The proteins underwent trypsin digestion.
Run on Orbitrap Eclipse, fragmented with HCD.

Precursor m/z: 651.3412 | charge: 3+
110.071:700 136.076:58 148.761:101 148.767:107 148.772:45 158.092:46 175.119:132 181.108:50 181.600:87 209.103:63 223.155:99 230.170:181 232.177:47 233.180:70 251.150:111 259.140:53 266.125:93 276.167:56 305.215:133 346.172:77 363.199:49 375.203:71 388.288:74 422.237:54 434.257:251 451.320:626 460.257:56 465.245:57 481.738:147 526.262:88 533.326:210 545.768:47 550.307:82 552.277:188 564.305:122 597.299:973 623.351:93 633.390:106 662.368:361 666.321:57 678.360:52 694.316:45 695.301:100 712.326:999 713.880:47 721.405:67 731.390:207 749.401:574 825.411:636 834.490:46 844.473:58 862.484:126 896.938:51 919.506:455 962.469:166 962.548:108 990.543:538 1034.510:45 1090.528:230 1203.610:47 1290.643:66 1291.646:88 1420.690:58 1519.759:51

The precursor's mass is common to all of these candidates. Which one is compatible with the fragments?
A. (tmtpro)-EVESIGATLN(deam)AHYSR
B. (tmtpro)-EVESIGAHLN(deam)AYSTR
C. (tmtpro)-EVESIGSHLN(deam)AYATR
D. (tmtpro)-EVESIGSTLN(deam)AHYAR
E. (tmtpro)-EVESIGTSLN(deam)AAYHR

B = (tmtpro)-EVESIGAHLN(deam)AYSTR. Compare the matched b and y ions: 14 for A, 23 for B, 12 for C, 11 for D and 11 for E.

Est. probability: 0.99
Annotation: 175.12: y1, 276.17: y2, 363.20: y3, 526.26: y4, 597.30: y5, 712.33: y6, 825.41: y7, 962.47: y8, 481.74: y8^2+, 1090.53: y10, 545.77: y10^2+, 1203.61: y11, 1290.64: y12, 434.26: b1, 533.33: b2, 662.37: b3, 749.40: b4, 862.48: b5, 919.51: b6, 990.54: b7, 564.31: b8^2+, 678.36: b10^2+, 713.88: b11^2+, 158.09: y1-17, 259.14: y2-17, 346.17: y3-17, 694.32: y6-18, 695.30: y6-17, 731.39: b4-18, 844.47: b5-18, 721.41: a4, 834.49: a5, 962.55: a7, 181.11: internal AH-28, 209.10: internal AH, 223.16: internal HL-28, 251.15: internal HL, 266.13: internal GAH, 110.07: immonium H, 136.08: immonium Y, 305.22: whole tag, 1291.65: y12 isotope